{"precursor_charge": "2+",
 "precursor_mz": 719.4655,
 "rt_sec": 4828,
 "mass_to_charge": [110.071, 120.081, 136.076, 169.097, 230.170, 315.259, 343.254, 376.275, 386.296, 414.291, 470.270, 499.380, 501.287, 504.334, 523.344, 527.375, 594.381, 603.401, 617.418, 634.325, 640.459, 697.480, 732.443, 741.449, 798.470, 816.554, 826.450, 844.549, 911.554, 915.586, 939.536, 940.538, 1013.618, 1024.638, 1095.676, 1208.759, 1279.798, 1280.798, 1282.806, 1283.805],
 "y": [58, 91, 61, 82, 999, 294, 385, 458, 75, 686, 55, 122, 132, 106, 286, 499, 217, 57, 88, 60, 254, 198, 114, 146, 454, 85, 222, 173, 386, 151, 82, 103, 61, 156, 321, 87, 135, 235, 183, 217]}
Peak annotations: 376.275 -> y1, 523.344 -> y2, 594.381 -> y3, 741.449 -> y4, 798.470 -> y5, 911.554 -> y6, 1024.638 -> y7, 1095.676 -> y8, 343.254 -> b1, 414.291 -> b2, 527.375 -> b3, 640.459 -> b4, 697.480 -> b5, 844.549 -> b6, 915.586 -> b7, 315.259 -> a1, 386.296 -> a2, 499.380 -> a3, 816.554 -> a6, 120.081 -> immonium F, 230.170 -> cleaved tag
Peptide: (tmt)-IAILGFAFK(tmt) 99%
Formula: C66[13C]8H118N12[15N]2O14
Monoisotopic mass: 1436.9161 Da
Error: +0.2 ppm
Bond coverage: 8 of 8
Protein: UDP-glucose 6-dehydrogenase (Ugdh, O70475)
Residues: 331-339
Species: Mus musculus
Neutral mass: 1436.916 Da
Order not shown by the fragments: none
Apparently also in the isolation window: (tmt)-VGDPLDLVALAEQVQK(tmt) [z=3] - 501.287 -> b3, 504.334 -> y2, 603.401 -> y3, 826.450 -> b6, 939.536 -> b7

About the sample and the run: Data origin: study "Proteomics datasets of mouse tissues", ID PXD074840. Sample source (organism): Mus musculus. Sample details: strain: C57BL/6N; sex: male and female mixed in TMT set. Digestion enzyme: trypsin. Instrument = Orbitrap Exploris 240; fragmentation = HCD.